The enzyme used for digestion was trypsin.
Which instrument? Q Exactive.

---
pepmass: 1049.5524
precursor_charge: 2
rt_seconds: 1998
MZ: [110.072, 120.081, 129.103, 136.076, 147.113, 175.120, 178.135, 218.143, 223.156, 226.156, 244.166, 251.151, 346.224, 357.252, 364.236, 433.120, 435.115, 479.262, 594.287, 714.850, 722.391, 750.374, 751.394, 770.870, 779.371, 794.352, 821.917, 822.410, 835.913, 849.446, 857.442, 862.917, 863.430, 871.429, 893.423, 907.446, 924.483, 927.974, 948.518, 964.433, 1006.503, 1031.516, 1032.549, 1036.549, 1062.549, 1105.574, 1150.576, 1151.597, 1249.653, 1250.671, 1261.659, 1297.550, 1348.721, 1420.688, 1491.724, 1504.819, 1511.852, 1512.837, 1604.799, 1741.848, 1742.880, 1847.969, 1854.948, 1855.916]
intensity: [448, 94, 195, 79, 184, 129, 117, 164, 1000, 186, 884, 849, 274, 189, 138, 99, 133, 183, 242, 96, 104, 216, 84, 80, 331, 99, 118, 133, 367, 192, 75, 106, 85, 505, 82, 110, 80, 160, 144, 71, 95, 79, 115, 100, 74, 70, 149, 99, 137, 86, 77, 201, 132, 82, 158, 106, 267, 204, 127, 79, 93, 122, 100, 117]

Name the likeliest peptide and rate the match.
HILDN[Deamidated]GVVVNHNDELALPK, 99%

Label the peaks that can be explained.
147.11 -> y1, 244.17 -> y2, 357.25 -> y3, 1036.55 -> y9, 1150.58 -> y10, 1249.65 -> y11, 1348.72 -> y12, 1504.82 -> y14, 1847.97 -> y17, 924.48 -> y17²⁺, 251.15 -> b2, 364.24 -> b3, 479.26 -> b4, 594.29 -> b5, 750.37 -> b7, 849.45 -> b8, 948.52 -> b9, 1062.55 -> b10, 714.85 -> b13²⁺, 779.37 -> b14²⁺, 835.91 -> b15²⁺, 1741.85 -> b16, 871.43 -> b16²⁺, 1854.95 -> b17, 927.97 -> b17²⁺, 129.10 -> y1-H2O, 226.16 -> y2-H2O, 346.22 -> b3-H2O, 770.87 -> b14-NH3²⁺, 862.92 -> b16-NH3²⁺, 223.16 -> a2, 110.07 -> immonium H

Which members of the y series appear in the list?
y1, y2, y3, y9, y10, y11, y12, y14 and y17.

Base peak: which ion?
At m/z 223.156: a2, corresponding to the first 2 residues (HI), charge 1+, minus CO.